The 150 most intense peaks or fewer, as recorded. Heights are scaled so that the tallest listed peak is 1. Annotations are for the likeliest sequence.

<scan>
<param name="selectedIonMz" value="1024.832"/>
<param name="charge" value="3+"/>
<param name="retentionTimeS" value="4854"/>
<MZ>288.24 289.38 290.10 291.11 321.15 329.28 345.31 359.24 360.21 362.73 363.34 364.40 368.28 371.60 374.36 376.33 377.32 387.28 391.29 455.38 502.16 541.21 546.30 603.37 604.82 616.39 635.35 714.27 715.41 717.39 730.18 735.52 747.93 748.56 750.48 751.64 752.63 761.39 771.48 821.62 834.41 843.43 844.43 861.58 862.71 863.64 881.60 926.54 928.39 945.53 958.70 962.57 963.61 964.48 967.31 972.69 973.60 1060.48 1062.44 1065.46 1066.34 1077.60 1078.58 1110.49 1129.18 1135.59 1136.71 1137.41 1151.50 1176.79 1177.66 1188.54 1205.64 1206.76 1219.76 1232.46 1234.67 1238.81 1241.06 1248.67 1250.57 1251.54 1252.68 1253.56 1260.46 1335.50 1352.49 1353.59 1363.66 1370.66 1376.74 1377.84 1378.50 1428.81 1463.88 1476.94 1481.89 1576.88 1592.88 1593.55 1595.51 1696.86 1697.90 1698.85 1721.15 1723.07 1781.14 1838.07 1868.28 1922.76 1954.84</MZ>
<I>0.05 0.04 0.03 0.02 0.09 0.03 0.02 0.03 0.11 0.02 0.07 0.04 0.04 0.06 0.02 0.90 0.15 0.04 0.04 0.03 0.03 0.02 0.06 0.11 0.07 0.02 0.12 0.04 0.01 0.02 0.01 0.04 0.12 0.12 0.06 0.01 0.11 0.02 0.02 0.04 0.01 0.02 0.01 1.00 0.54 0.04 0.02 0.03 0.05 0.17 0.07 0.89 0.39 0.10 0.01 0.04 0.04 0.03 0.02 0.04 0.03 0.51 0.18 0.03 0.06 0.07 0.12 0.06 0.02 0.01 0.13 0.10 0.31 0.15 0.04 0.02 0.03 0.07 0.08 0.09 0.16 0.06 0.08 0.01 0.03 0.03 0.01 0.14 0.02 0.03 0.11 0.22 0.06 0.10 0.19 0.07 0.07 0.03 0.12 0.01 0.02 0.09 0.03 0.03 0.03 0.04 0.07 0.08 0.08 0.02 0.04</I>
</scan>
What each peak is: [(861.58, "b6"), (376.33, "b1 or y4"), (962.57, "y10"), (862.71, "b6 isotope"), (1077.60, "y11"), (963.61, "y10 isotope"), (1205.64, "y12"), (1463.88, "b11"), (1078.58, "y11 isotope"), (945.53, "y10-NH3"), (1206.76, "y12 isotope"), (635.35, "b4"), (1592.88, "b12"), (748.56, "b5"), (603.37, "y7"), (1376.74, "b10"), (1188.54, "y12-NH3"), (1696.86, "y16"), (958.70, "b7"), (546.30, "y6"), (750.48, "y8"), (1219.76, "y22++"), (359.24, "y4-NH3"), (1697.90, "y16 isotope"), (751.64, "y8 isotope")]
Best hit: (itraq8)-ASGDLLPW(diox)TVSEQFQDPDFGGLSGGR
Assignment confidence: 0.85
PTMs: an iTRAQ 8-plex tag on the N-terminus and dioxidation on W8
Molecular formula: C128[13C]7H202N35[15N]O46
Intensity explained: 60%
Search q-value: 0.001
Observed mass: 3071.474 Da
Residues the ladder does not order: A1-D4, W8-V10, Q13-F14, P17-D18, G21-R26

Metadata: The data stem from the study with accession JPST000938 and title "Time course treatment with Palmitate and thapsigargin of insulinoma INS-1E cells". The sample derives from Rattus rattus. Conditions of this sample: material: INS-1E insulinoma cells; strain: INS-1E. Digestion of the proteins employed trypsin. Measured on LTQ Orbitrap Velos (CID). The fragment scans are low resolution (about ±0.5 m/z).